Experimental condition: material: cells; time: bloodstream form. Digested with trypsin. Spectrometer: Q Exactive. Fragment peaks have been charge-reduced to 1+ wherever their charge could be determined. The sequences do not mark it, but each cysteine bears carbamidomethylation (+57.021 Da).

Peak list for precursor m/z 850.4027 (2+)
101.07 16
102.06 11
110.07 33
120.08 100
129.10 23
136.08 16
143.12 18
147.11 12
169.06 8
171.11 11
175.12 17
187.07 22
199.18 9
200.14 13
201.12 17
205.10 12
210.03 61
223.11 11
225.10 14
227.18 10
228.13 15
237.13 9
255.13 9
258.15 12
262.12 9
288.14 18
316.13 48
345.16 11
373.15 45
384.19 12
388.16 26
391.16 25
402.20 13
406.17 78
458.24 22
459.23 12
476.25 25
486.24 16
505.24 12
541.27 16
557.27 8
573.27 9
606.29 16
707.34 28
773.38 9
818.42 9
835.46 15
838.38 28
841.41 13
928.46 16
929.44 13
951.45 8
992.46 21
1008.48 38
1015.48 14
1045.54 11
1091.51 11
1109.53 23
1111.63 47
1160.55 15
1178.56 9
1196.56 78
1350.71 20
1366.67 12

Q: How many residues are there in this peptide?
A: 16 amino acid residues.

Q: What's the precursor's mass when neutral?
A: It is 1698.791 Da, since (m/z − 1.00728) × 2 gives that value.

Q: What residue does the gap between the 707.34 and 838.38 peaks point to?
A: A difference of 131.04 is observed; it matches methionine (M), residue mass 131.04.

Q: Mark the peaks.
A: 406.17 y3 +HSY, 505.24 y4 +V, 606.29 y5 +T, 707.34 y6 +T, 838.38 y7 +M, 951.45 y8 +L, 1008.48 y9 +G, 1109.53 y10 +T, 1196.56 y11 +S, 1366.67 y13 +GI, 187.07 b2 +EG, 391.16 b4 +FG, 388.16 y3-H2O, 1091.51 y10-H2O, 1178.56 y11-H2O, 169.06 b2-H2O, 316.13 b3-H2O, 373.15 b4-H2O, 486.24 b5-H2O, 573.27 b6-H2O, 102.06 a1, 143.12 int(GI-CO), 171.11 int(GI), 201.12 int(IS), 205.10 int(GF), 225.10 int(HS), 237.13 int(VH), 258.15 int(GIS), 262.12 int(GFG), 110.07 immonium H, 120.08 immonium F, 136.08 immonium Y

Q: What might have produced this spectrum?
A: EGFGISTGLMTTVHSY (confidence 0.99)

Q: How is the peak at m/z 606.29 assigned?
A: m/z 606.29 is identified as y5, representing the last 5 residues (TVHSY), charge 1+.

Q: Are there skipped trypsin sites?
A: No, none.

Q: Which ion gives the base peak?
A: The peak at m/z 120.08 comes from immonium F, that is, the immonium ion of phenylalanine.

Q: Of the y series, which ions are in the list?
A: y3, y4, y5, y6, y7, y8, y9, y10, y11 and y13.